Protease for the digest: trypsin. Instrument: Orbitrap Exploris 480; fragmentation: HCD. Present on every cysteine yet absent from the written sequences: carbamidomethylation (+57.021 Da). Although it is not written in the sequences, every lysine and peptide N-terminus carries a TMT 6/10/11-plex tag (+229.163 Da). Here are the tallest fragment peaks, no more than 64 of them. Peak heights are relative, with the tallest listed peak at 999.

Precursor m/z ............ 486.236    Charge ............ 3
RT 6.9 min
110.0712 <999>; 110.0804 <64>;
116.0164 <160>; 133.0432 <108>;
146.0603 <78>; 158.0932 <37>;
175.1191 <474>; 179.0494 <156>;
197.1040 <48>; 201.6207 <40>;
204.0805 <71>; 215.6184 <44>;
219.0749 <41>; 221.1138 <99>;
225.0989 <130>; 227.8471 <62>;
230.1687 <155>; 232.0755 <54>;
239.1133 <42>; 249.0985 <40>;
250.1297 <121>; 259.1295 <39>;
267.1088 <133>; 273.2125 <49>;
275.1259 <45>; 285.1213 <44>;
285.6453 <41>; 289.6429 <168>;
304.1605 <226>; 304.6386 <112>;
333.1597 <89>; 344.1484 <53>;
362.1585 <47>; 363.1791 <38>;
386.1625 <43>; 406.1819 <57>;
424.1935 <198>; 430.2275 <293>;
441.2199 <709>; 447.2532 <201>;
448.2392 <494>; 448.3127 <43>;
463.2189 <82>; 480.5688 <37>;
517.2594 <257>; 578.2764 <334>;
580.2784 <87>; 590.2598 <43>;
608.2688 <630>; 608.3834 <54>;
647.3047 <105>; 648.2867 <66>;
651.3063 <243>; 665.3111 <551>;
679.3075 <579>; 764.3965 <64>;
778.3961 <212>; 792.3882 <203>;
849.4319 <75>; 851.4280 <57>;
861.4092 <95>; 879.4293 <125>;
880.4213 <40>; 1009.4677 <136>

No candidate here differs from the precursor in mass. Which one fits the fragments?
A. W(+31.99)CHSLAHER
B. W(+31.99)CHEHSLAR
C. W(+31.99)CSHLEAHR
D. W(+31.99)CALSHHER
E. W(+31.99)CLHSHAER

Select D (W(+31.99)CALSHHER). Ion matches (b and y): 8 for A, 5 for B, 5 for C, 16 for D and 6 for E.

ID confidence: high, 90%
Ions assigned: 110.0712 -> immonium H, 441.2199 -> y3, 608.2688 -> b2, 679.3075 -> b3, 665.3111 -> y5, 448.2392 -> b1, 175.1191 -> y1, 578.2764 -> y4, 651.3063 -> a3, 304.1605 -> y2, 778.3961 -> y6, 792.3882 -> b4, 424.1935 -> y3-NH3, 289.6429 -> y4^2, 230.1687 -> tag ion, 1009.4677 -> y8, 267.1088 -> int(HE), 225.0989 -> int(SH), 879.4293 -> b5, 133.0432 -> immonium C(cam), 647.3047 -> y5-H2O, 221.1138 -> y3^2, 861.4092 -> b5-H2O, 333.1597 -> y5^2, 580.2784 -> a2, 849.4319 -> y7, 204.0805 -> int(CA-CO), 648.2867 -> y5-NH3, 764.3965 -> a4, 851.4280 -> a5, 232.0755 -> int(CA), 344.1484 -> int(SHH-H2O), 197.1040 -> int(SH-CO), 362.1585 -> int(SHH), 275.1259 -> int(HH), 590.2598 -> b2-H2O, 239.1133 -> int(HE-CO), 249.0985 -> int(HE-H2O), 158.0932 -> y1-NH3